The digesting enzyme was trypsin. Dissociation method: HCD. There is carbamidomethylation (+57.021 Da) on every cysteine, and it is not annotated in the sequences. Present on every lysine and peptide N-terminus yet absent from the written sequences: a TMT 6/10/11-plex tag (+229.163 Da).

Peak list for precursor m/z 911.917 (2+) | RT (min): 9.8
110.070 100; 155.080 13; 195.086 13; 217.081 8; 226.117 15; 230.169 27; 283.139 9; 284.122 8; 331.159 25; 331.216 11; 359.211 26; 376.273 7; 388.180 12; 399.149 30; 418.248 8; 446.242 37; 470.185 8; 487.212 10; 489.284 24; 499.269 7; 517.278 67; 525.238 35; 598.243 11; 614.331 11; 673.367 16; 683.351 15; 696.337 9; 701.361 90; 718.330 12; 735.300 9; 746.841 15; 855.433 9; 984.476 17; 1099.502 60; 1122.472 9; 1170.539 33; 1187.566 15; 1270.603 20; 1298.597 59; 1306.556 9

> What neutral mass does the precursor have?
1821.819 Da = 2 × (m/z − 1.00728).

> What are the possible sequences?
1. ESAPSPGEDAQHGPQS: almost certain

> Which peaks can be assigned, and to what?
m/z 110.070: immonium H
m/z 701.361: b5
m/z 517.278: b3
m/z 1099.502: b9
m/z 1298.597: b11
m/z 446.242: b2
m/z 525.238: y5
m/z 1170.539: b10
m/z 399.149: int(PGED)
m/z 230.169: intact tag
m/z 359.211: b1
m/z 331.159: y3
m/z 489.284: a3
m/z 1270.603: a11
m/z 984.476: b8
m/z 673.367: a5
m/z 226.117: int(PQ)
m/z 683.351: b5-H2O
m/z 746.841: b13^2+
m/z 195.086: int(HG)
m/z 155.080: int(PG)
m/z 388.180: y4
m/z 718.330: b12^2+
m/z 331.216: a1
m/z 614.331: b4
m/z 598.243: int(PGEDAQ)
m/z 855.433: b7
m/z 1122.472: y11
m/z 283.139: int(GPQ)
m/z 1306.556: y13
m/z 284.122: int(PGE)
m/z 418.248: a2
m/z 217.081: y2-NH3
m/z 470.185: int(PGEDA)
m/z 499.269: b3-H2O

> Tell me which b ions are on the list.
b1, b2, b3, b4, b5, b7, b8, b9, b10, b11, b12 and b13.